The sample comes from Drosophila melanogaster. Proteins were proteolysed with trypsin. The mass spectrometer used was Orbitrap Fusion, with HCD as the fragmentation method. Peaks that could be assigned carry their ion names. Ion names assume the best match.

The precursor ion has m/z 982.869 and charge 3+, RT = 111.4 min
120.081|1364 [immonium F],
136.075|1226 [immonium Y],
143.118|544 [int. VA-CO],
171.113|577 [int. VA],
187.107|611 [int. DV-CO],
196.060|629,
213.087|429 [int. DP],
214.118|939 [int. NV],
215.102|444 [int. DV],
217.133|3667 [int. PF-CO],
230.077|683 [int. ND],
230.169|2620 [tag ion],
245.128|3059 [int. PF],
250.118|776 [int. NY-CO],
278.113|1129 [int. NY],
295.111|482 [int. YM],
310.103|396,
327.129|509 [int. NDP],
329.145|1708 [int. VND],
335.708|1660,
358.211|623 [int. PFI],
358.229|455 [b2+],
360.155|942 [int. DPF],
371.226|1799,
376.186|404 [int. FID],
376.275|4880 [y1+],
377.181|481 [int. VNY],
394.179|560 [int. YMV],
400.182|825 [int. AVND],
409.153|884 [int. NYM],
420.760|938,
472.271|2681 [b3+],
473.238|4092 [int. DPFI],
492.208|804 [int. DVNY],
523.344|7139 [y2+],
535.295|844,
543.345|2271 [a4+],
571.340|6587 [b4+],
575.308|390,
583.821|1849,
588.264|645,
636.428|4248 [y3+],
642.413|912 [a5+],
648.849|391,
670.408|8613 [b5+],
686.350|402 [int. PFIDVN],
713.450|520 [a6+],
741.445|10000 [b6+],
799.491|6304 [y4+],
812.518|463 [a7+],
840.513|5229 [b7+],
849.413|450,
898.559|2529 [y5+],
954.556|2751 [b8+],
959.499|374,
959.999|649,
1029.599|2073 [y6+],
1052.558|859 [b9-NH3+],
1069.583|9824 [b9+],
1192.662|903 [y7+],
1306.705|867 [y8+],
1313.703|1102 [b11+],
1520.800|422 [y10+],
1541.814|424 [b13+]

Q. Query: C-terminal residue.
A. That is lysine (K).

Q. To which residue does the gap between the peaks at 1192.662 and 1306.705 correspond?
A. The spacing of 114.043 matches asparagine (N), whose residue mass is 114.043.

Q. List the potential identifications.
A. (tmt)-GANVVAVNDPFIDVNYMVYLFK(tmt)
ID confidence: very high
Other contenders: none in contention

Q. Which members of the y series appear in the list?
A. y1, y2, y3, y4, y5, y6, y7, y8 and y10.

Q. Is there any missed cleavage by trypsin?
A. There are none.

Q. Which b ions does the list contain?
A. b2, b3, b4, b5, b6, b7, b8, b9, b11 and b13.